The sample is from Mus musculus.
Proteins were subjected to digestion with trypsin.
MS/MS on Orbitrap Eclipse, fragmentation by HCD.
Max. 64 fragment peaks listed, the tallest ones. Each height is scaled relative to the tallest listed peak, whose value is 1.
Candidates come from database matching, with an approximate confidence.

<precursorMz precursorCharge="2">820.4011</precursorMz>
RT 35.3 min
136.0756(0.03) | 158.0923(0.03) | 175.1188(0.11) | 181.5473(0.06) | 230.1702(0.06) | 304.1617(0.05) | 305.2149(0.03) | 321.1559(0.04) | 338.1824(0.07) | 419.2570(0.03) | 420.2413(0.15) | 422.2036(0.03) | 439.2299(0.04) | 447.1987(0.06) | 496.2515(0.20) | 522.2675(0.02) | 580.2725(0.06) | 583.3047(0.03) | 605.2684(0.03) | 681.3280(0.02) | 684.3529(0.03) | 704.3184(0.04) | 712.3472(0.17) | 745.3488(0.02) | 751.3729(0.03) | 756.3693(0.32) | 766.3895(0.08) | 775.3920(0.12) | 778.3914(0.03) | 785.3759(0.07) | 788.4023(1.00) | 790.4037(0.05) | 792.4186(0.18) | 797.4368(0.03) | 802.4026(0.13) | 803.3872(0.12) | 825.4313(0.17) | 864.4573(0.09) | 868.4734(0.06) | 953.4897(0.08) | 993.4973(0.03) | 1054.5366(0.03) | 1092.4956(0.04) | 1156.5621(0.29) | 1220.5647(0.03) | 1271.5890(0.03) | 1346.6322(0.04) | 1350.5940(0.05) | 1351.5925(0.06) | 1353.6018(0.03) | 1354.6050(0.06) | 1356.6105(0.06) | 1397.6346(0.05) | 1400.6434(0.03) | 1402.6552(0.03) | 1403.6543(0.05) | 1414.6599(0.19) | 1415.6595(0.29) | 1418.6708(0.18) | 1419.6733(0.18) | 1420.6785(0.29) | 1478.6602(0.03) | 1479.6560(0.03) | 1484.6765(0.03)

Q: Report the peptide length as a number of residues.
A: Its length is 10 residues.

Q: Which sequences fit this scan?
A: (+304.21)-DYELQTM(+15.99)TYR
Confidence in the match: almost certain

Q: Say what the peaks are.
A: [(136.08, "imm Y"), (158.09, "y1-17"), (175.12, "y1"), (305.21, "tag ion"), (321.16, "y2-17"), (338.18, "y2"), (420.24, "b1"), (422.20, "y3-17"), (439.23, "y3"), (522.27, "y4-64"), (583.30, "b2"), (684.35, "a3"), (712.35, "b3"), (751.37, "y6-64"), (788.40, "prec-64(2+)"), (797.44, "a4"), (825.43, "b4"), (864.46, "y7-64"), (953.49, "b5"), (993.50, "y8-64"), (1054.54, "b6"), (1156.56, "y9-64"), (1220.56, "y9")]

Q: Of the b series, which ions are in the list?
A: b1, b2, b3, b4, b5 and b6.

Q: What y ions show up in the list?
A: y1, y2, y3 and y9.

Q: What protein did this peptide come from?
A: Dystonin (Dst, Q91ZU6), residues 1363 to 1372.

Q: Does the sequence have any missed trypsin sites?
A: No missed sites.